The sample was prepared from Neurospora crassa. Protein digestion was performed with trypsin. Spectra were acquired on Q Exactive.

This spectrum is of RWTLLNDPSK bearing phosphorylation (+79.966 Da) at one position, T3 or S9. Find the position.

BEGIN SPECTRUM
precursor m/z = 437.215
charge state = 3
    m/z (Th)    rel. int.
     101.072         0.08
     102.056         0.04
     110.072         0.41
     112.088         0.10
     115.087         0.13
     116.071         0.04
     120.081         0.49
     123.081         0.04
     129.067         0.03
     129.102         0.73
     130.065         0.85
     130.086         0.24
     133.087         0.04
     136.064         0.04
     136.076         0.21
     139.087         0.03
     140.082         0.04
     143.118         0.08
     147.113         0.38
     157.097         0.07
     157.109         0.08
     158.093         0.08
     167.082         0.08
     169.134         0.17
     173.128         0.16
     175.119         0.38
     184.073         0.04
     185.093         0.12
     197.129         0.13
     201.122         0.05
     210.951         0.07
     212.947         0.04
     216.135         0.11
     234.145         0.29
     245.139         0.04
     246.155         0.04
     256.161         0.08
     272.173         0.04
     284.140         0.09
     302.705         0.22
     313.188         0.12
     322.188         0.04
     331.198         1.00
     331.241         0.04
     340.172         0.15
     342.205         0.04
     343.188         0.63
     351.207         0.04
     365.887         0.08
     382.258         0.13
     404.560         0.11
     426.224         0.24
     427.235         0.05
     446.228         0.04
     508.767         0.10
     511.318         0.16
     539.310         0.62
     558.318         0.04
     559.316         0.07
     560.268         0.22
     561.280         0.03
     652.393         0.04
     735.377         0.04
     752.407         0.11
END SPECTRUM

The fragment evidence, y2 at 234.145, y3 at 331.198 and y5 at 560.268, agrees with T3 but not with S9. The site is T3: RWT[Phospho]LLNDPSK.

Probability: 0.99
Peak annotations:
112.088: imm(R-NH3)
129.102: y1-H2O
130.086: y1-NH3
147.113: y1
157.097: y3-H2O^2+
216.135: y2-H2O
234.145: y2
313.188: y3-H2O
331.198: y3
343.188: b2
404.560: precursor-H3PO4^3+
426.224: b3-H3PO4
446.228: y4
539.310: b4-H3PO4
560.268: y5
652.393: b5-H3PO4